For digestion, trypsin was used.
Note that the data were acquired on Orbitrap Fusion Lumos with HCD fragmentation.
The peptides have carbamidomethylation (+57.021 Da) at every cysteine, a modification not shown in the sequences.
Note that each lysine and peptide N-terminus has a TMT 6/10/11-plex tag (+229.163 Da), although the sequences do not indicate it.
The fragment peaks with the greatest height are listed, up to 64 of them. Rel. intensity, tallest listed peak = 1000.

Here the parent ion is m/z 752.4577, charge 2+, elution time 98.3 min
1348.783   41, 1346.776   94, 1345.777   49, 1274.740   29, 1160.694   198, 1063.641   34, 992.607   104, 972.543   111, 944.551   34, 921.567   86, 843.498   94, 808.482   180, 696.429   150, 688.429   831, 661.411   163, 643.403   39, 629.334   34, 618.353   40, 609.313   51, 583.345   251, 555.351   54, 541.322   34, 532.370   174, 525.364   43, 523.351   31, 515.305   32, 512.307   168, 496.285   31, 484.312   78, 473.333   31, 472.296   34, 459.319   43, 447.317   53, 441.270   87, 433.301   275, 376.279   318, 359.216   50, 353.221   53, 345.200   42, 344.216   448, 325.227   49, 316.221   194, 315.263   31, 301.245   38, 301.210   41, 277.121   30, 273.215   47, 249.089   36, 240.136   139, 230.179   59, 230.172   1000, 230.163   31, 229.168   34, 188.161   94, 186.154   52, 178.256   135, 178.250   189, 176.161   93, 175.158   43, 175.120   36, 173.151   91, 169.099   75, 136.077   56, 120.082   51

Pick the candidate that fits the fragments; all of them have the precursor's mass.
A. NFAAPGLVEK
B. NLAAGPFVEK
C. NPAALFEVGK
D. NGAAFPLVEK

C fits best.

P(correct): 99%
Identified fragments:
120.082 F immonium
169.099 int. PA
230.172 tag ion
240.136 int. PAA
277.121 int. FE
316.221 a1
344.216 b1
353.221 int. PAAL
376.279 y1
433.301 y2
441.270 b2
484.312 a3
512.307 b3
532.370 y3
555.351 a4
583.345 b4
629.334 int. PAALFE
643.403 y4-H2O
661.411 y4
696.429 b5
808.482 y5
843.498 b6
921.567 y6
944.551 a7
972.543 b7
992.607 y7
1063.641 y8
1160.694 y9